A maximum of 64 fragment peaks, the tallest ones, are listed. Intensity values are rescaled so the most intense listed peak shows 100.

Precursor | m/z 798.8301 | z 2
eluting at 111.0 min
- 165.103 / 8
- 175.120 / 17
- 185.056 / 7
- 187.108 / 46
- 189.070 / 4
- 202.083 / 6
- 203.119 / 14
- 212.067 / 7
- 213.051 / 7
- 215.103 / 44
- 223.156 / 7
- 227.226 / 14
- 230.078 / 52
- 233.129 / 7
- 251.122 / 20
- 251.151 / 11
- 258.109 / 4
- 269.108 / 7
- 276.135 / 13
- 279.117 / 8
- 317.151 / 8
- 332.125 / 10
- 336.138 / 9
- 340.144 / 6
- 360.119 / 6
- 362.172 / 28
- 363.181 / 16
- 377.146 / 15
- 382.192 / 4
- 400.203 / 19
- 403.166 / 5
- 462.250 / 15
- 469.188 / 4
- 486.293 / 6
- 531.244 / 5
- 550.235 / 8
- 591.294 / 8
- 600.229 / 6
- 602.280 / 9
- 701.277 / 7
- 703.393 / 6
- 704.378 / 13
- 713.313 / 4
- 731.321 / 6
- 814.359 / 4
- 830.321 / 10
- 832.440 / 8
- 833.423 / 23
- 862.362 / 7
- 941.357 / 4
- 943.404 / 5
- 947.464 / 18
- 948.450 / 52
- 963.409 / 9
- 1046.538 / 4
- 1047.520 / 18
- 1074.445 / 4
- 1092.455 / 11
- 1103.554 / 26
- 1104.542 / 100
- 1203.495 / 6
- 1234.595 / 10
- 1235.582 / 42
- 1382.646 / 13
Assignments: y3 (400.20); y4 (531.24); y5 (602.28); y6 (731.32); y7 (862.36); y8 (963.41); y9 (1092.46); b2 (230.08); b3 (377.15); y3-H2O (382.19); y6-H2O (713.31); y9-H2O (1074.45); y10-NH3 (1203.50); b2-H2O (212.07); b2-NH3 (213.05); b3-NH3 (360.12); a2 (202.08)
Candidate peptides:
#1 DNFQETMEAMHIM [0.99]
PTMs: none
Formula: C66H101N17O23S3
Monoisotopic mass: 1595.6418 Da
Bonds covered: 9 of 12
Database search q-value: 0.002
From protein: Myosin-10 isoform X1 (myh10, A0A8M3BA62)
Position in protein: 343-355
Taxon: Danio rerio
Measured neutral mass: 1595.646 Da
Specificity: one end was not made by the enzyme
Stretches of unproven order: D1-N2, H11-M13

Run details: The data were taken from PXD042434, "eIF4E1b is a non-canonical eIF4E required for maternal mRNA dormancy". The sample comes from Danio rerio. Enzyme: trypsin. MS2 fragmentation method: HCD.